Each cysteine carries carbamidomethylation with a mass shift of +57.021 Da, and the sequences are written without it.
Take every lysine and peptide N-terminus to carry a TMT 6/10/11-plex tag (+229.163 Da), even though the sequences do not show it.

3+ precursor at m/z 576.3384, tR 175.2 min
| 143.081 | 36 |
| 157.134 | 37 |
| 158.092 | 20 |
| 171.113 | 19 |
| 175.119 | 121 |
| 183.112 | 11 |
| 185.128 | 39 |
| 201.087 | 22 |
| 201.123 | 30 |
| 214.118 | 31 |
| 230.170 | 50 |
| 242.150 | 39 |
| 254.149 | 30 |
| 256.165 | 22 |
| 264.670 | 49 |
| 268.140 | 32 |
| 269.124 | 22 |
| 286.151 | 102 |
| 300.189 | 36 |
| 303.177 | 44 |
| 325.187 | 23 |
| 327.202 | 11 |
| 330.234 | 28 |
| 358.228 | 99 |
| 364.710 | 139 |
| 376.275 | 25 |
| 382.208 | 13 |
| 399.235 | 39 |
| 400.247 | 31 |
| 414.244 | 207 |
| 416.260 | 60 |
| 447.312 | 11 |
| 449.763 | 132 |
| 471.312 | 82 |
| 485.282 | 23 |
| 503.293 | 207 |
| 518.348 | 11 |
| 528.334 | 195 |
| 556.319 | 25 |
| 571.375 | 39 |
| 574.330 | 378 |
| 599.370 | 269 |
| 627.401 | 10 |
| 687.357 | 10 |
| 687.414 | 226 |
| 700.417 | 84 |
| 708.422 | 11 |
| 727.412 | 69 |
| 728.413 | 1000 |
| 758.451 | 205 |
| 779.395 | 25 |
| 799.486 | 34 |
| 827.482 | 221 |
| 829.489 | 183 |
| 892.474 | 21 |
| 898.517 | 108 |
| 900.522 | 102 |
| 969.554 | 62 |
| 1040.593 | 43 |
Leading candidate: QLGAEVAAALASLQR
How sure: 99%
Source protein: E3 ubiquitin-protein ligase TRIM68 (TRIM68, Q6AZZ1)
Location: 204-218
Protein's organism: Homo sapiens
Residues whose order the peaks leave open: none
Peak identities: 143.081 int AA | 157.134 int AL-CO | 158.092 y_1-NH3 | 171.113 int LG | 175.119 y_1 | 183.112 int SL-H2O | 185.128 int AL | 201.087 int AE | 201.123 int SL | 214.118 int AAA | 230.170 tag ion | 242.150 int LQ | 256.165 int AAL | 286.151 y_2-NH3 | 303.177 y_2 | 327.202 int AAAL | 330.234 a_1 | 358.228 b_1 | 399.235 y_3-NH3 | 416.260 y_3 | 471.312 b_2 | 485.282 y_4-H2O | 503.293 y_4 | 528.334 b_3 | 556.319 y_5-H2O | 571.375 a_4 | 574.330 y_5 | 599.370 b_4 | 687.414 y_6 | 700.417 a_5 | 728.413 b_5 | 758.451 y_7 | 799.486 a_6 | 827.482 b_6 | 829.489 y_8 | 898.517 b_7 | 900.522 y_9 | 969.554 b_8 | 1040.593 b_9

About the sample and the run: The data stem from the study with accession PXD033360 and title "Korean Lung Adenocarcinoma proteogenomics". Species sampled: Homo sapiens. The sample: material: lung tissue; clinical group: never-smoker lung adenocarcinoma without EGFR or ALK alteration; extract: tryptic peptides, high-pH reversed-phase fraction, global proteome; fraction: 19. The protease here was trypsin. Fragmentation was carried out by HCD, with Q Exactive as the instrument.